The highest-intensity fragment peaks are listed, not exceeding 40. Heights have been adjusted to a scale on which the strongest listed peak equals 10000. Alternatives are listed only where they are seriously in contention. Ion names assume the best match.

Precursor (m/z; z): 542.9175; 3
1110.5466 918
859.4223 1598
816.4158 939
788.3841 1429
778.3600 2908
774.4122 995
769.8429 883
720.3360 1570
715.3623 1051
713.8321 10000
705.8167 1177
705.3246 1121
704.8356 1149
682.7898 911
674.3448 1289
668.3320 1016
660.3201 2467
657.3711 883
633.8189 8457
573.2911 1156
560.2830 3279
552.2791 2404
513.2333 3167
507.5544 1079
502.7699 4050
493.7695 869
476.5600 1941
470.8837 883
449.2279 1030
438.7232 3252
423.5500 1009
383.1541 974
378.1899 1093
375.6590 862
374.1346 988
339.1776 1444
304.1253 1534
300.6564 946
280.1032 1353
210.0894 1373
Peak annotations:
713.8321: y_11++
633.8189: y_10++
502.7699: y_8++
560.2830: y_9++
438.7232: y_7++
778.3600: y_12++
660.3201: y_5-NH3
859.4223: y_7-NH3
339.1776: y_5++
788.3841: y_6-NH3
573.2911: y_4-NH3
705.3246: y_11-NH3++
769.8429: y_12-NH3++
493.7695: y_8-H2O++
Top candidate: AEC[Carbamidomethyl]FDKAQSVC[Carbamidomethyl]RR (prob. 99%)
Modified residues: carbamidomethylation on C3 and carbamidomethylation on C11 | Calculated mass: 1625.7402 Da | Share of listed intensity explained: 57%

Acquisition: Organism: Mus musculus. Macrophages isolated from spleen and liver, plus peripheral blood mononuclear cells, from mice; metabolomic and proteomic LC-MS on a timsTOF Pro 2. Sample conditions: material: spleen macrophages; health: beta-thalassemia; genotype: Hbbth3/+ (heterozygous beta1/beta2 globin deletion). The protease here was trypsin. Mass spectrometer: timsTOF Pro 2.